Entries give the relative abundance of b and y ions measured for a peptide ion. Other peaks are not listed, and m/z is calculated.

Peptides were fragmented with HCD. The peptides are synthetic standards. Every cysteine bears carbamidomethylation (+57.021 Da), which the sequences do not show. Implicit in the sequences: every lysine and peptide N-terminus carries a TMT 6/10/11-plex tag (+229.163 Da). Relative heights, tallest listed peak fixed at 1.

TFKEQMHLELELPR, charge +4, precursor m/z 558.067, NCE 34
612.347,"1.00" b6++
546.826,"0.66" b5++
756.425,"0.41" y6
454.253,"0.39" b7+++
534.962,"0.36" b9+++
627.382,"0.34" y5
680.876,"0.29" b7++
653.366,"0.26" b12+++
869.509,"0.22" y7
514.298,"0.17" y4
482.797,"0.16" b4++
491.948,"0.14" b8+++
385.256,"0.11" y3
572.657,"0.09" b10+++
615.671,"0.09" b11+++
175.119,"0.08" y1
272.172,"0.08" y2
503.788,"0.08" y8++
418.276,"0.07" b3++
737.418,"0.03" b8++
801.939,"0.03" b9++
1006.568,"0.03" y8
435.258,"0.02" y7++

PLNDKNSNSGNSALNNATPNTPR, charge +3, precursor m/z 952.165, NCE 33
584.315,"1.00" y5
669.377,"0.81" b4
879.463,"0.64" b13++
936.005,"0.60" b14++
843.944,"0.49" b12++
1093.559,"0.48" y19++
984.486,"0.47" y9
800.428,"0.41" b11++
671.380,"0.36" b8++
870.443,"0.35" y8
1136.090,"0.33" b18++
685.363,"0.31" y6
272.172,"0.30" y2
1050.048,"0.29" b16++
1097.570,"0.28" y10
714.896,"0.26" b9++
993.026,"0.25" b15++
1085.566,"0.25" b17++
756.400,"0.24" y7
570.843,"0.21" b6++
440.307,"0.19" b2
743.407,"0.18" b10++
614.359,"0.17" b7++
1168.607,"0.15" y11
1340.688,"0.14" b22++
513.821,"0.13" b5++
373.219,"0.12" y3
1208.094,"0.12" y21++
175.119,"0.11" y1
554.350,"0.11" b3
1255.639,"0.10" y12
1426.703,"0.07" y14
549.289,"0.06" y10++
1241.638,"0.04" b20++
1292.162,"0.04" b21++
1369.682,"0.04" y13

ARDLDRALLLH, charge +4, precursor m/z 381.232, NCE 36
156.077,"1.00" y1
380.894,"0.27" b8+++
400.727,"0.22" b5++
319.521,"0.21" b6+++
570.838,"0.20" b8++
286.671,"0.18" b3++
418.589,"0.16" b9+++
343.200,"0.13" b7+++
269.161,"0.08" y2
514.296,"0.08" b7++
229.158,"0.06" b2++
478.777,"0.06" b6++
627.380,"0.06" b9++
301.207,"0.05" b1
419.251,"0.04" y7++
382.245,"0.03" y3
572.335,"0.03" b3
800.446,"0.03" b5
361.737,"0.02" y6++

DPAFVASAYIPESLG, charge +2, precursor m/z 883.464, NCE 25
502.251,"1.00" y5
1264.677,"0.96" b10
1151.593,"0.40" b9
988.530,"0.18" b8
615.335,"0.09" y6
759.424,"0.08" b5
830.461,"0.08" b6
660.355,"0.05" b4
917.493,"0.05" b7
276.155,"0.03" y3
345.197,"0.03" b1
513.287,"0.01" b3